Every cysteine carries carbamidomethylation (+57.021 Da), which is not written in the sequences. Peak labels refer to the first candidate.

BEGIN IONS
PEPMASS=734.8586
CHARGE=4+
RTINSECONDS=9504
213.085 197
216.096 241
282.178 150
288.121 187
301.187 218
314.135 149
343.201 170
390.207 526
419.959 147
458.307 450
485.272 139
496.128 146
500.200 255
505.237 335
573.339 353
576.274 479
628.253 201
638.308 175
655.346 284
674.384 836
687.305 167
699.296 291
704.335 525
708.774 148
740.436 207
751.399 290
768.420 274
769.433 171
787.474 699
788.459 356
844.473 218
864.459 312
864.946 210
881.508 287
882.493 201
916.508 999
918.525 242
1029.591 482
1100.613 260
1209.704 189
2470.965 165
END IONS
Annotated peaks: 390.21 -> y4; 505.24 -> y5; 576.27 -> y6; 704.34 -> y7; 687.31 -> y7-NH3
Proposed peptides:
1. SVFDLAALGEYTIHLDCDVLQADGGTR [60%]
Observed mass: 2935.405 Da

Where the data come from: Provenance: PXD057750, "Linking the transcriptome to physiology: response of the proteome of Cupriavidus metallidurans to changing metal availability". Organism of origin: Cupriavidus metallidurans CH34. Experimental condition: medium: Tris-buffered mineral salt medium with sodium gluconate. enzyme=trypsin. Mass spectrometer Orbitrap Exploris 480, fragmentation HCD.